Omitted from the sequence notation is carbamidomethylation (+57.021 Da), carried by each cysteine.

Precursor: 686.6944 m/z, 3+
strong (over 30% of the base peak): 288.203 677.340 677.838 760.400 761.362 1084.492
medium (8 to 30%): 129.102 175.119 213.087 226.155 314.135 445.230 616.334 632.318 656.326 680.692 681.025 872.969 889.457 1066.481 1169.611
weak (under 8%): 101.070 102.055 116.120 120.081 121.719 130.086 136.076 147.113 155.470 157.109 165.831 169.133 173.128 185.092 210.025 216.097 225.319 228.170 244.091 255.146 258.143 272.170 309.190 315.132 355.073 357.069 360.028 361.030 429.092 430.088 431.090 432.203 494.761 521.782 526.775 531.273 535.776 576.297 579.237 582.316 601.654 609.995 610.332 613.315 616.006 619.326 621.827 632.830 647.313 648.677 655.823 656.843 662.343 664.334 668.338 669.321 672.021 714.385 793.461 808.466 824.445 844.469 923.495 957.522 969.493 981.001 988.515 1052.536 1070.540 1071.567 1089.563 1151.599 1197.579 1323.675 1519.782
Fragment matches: y1 at 175.119 | y2 at 272.170 | y3 at 432.203 | y4 at 531.273 | y5 at 632.318 | y6 at 761.362 | y7 at 889.457 | y7(2+) at 445.230 | y8 at 988.515 | y8(2+) at 494.761 | y9 at 1089.563 | y11 at 1323.675 | y11(2+) at 662.343 | y13 at 1519.782 | y13(2+) at 760.400 | y14(2+) at 824.445 | y15(2+) at 872.969 | y15(3+) at 582.316 | y16(2+) at 923.495 | y17(2+) at 981.001 | b2 at 213.087 | b3 at 314.135 | b9 at 969.493 | b10 at 1070.540 | b10(2+) at 535.776 | b11 at 1169.611 | y1-18 at 157.109 | y2-17 at 255.146 | y9-18 at 1071.567 | b10-18 at 1052.536 | b10-18(2+) at 526.775 | b11-18 at 1151.599 | b11-18(2+) at 576.297 | a2 at 185.092 | parent-18(3+) at 680.692 | parent-17(3+) at 681.025 | internal PK at 226.155 | internal VK at 228.170 | internal KE at 258.143 | imm E at 102.055 | imm F at 120.081
Likeliest peptide: PDTPKPVSFTVKETVCPR
Match confidence: 99%
Elemental formula: C91H148N24O28S | Error: -0.1 ppm | Intensity explained: 44% | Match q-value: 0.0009 | Termini: one end was not made by the enzyme | Order not shown by the fragments: P6-V7, S8-F9

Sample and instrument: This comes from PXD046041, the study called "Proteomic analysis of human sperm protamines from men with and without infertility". Organism: Homo sapiens. Recorded for this sample: material: sperm; extract: acid-extracted protamines, gel bands of protamine 1 and 2. The protein sample was treated with trypsin for digestion. MS used: Orbitrap Fusion Lumos.